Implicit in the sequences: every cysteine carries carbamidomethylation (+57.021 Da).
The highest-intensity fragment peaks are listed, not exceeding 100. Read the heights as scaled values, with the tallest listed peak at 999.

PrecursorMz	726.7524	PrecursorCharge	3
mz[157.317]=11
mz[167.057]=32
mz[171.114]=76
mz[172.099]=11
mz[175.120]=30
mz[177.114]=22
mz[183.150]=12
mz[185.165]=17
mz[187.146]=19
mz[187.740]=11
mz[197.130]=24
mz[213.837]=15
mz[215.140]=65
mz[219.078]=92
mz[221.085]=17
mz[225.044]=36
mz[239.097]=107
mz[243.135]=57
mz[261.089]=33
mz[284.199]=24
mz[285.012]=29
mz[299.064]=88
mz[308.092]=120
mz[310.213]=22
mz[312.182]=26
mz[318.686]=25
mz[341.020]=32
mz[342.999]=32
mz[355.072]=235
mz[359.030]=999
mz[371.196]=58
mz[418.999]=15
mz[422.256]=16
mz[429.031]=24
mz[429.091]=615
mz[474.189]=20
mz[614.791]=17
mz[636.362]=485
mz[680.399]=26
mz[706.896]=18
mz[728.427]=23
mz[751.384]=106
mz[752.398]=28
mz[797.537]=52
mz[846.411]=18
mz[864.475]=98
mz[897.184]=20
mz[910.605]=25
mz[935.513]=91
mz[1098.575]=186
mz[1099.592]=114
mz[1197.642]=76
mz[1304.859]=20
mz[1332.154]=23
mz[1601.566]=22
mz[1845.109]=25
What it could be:
* AVIEQLLTLVYAIDPQVHR (0.99)
Molecular formula: C100H164N26O28
Theoretical neutral mass: 2177.2208 Da
Backbone bonds with an ion: 10 of 18
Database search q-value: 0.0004
Taxon: Ixodes scapularis
Neutral mass: 2177.235 Da
Stretches of unproven order: A1-V2, E4-L9, P15-V17
Fragment assignments: b2 = 171.114 | y1 = 175.120 | b3 = 284.199 | y2 = 312.182 | y5(2+) = 318.686 | int IEQ = 371.196 | y5 = 636.362 | y6 = 751.384 | y7 = 864.475 | y8 = 935.513 | y9 = 1098.575 | y10 = 1197.642

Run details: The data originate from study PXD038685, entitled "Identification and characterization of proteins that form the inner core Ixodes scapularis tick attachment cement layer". The study's record names Ixodes scapularis and Oryctolagus cuniculus. Enzyme used for proteolysis: trypsin. Note that the instrument was Q Exactive HF.